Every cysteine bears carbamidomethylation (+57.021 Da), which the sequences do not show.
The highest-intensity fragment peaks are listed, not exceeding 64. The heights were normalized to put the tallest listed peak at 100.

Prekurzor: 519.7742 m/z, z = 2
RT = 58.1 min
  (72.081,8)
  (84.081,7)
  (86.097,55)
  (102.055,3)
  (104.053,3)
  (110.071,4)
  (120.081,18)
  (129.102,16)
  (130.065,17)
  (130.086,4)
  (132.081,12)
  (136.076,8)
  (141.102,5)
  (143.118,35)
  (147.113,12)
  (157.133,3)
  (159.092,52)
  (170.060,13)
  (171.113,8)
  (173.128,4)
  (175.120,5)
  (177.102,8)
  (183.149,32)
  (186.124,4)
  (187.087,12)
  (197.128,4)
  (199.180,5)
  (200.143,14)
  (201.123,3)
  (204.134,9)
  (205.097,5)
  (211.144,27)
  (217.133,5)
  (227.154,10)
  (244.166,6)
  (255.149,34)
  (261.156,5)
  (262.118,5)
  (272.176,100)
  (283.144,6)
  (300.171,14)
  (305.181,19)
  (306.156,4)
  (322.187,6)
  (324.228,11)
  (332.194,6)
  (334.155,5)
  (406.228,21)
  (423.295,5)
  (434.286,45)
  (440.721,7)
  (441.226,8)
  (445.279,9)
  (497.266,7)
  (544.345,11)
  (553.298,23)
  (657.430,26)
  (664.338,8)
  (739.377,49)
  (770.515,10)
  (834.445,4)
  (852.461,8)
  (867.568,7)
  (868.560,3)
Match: WIWFTTGK
Confidence: very high
Error: +0.4 ppm
Backbone bonds with an ion: 7 of 7
From protein: C-type lectin domain-containing protein (PSYICH_LOCUS13398, A0A9P0D610)
Taxon: Psylliodes chrysocephalus
Neutral mass: 1037.534 Da
Matched peaks:
  (72.081,8) ?
  (84.081,7) imm. K-17
  (86.097,55) imm. L/I
  (102.055,3) ?
  (104.053,3) ?
  (110.071,4) ?
  (120.081,18) imm. F
  (129.102,16) y1-18
  (130.065,17) ?
  (130.086,4) y1-17
  (132.081,12) ?
  (136.076,8) ?
  (141.102,5) ?
  (143.118,35) ?
  (147.113,12) y1
  (157.133,3) ?
  (159.092,52) imm. W
  (170.060,13) ?
  (171.113,8) ?
  (173.128,4) ?
  (175.120,5) ?
  (177.102,8) ?
  (183.149,32) ?
  (186.124,4) y2-18
  (187.087,12) ?
  (197.128,4) ?
  (199.180,5) ?
  (200.143,14) ?
  (201.123,3) ?
  (204.134,9) y2
  (205.097,5) ?
  (211.144,27) ?
  (217.133,5) ?
  (227.154,10) ?
  (244.166,6) ?
  (255.149,34) ?
  (261.156,5) ?
  (262.118,5) ?
  (272.176,100) a2
  (283.144,6) ?
  (300.171,14) b2
  (305.181,19) y3
  (306.156,4) ?
  (322.187,6) ?
  (324.228,11) ?
  (332.194,6) ?
  (334.155,5) int WF
  (406.228,21) y4
  (423.295,5) ?
  (434.286,45) ?
  (440.721,7) ?
  (441.226,8) ?
  (445.279,9) ?
  (497.266,7) ?
  (544.345,11) ?
  (553.298,23) y5
  (657.430,26) ?
  (664.338,8) ?
  (739.377,49) y6
  (770.515,10) ?
  (834.445,4) y7-18
  (852.461,8) y7
  (867.568,7) ?
  (868.560,3) ?

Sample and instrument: The sample material stems from Psylliodes chrysocephalus. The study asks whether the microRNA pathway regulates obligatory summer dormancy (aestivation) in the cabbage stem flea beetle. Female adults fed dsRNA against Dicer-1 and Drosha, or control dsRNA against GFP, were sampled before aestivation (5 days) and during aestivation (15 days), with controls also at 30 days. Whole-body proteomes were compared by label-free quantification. Conditions of this sample: material: whole body, adult females (pool of 4). Peptides were produced with trypsin as the protease. Instrument: Q Exactive, HCD.